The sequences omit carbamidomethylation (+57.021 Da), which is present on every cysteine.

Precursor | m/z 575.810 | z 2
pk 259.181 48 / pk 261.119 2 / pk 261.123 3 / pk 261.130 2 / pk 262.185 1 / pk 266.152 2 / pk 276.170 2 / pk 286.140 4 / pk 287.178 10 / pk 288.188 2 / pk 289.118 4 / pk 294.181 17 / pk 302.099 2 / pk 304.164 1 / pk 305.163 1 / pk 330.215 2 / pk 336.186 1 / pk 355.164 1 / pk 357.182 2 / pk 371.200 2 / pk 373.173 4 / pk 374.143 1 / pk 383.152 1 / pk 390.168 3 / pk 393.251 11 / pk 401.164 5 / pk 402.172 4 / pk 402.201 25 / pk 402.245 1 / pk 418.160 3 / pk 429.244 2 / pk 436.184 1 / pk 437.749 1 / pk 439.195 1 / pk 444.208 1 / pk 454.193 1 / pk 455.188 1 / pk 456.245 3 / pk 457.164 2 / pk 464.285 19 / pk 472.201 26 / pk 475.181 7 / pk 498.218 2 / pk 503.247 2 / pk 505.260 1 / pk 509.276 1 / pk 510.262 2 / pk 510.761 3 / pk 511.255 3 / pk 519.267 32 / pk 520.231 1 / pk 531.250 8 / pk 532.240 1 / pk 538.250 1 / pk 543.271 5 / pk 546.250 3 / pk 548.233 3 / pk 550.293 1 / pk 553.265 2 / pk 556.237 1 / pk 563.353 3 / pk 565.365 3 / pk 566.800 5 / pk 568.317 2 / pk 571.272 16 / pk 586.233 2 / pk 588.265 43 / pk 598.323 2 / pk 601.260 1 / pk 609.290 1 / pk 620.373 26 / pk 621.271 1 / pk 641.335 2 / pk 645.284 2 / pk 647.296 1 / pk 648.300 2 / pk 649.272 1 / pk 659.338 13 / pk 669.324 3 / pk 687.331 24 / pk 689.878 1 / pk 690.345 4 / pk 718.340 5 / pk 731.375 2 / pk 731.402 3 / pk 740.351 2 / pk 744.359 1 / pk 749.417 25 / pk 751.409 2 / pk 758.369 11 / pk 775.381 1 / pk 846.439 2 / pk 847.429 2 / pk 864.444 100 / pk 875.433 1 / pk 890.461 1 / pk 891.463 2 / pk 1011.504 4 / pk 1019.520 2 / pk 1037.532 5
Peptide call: [+26.0157]-LFDEGVAVFK
Est. probability: 0.55
Neutral mass: 1149.605 Da
Peaks accounted for:
864.444  y8
259.181  a2
588.265  b5
620.373  y6
402.201  b3
749.417  y7
687.331  b6
464.285  y4
294.181  y2
659.338  a6
758.369  b7
393.251  y3
287.178  b2
401.164  DEGV internal
566.800  p-H2O++
286.140  EGV internal
1011.504  y9
669.324  b6-H2O
563.353  y5
731.402  y7-H2O
846.439  y8-H2O
302.099  DEG internal
276.170  y2-H2O

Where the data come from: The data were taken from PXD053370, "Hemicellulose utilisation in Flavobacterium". Origin (species): Flavobacterium sp. F52. Sample conditions: strain: DSM2064 (UW101); material: whole cells; medium: minimal A medium with xyloglucan. Proteins were cut into peptides with trypsin. The measurements were made on Orbitrap Fusion.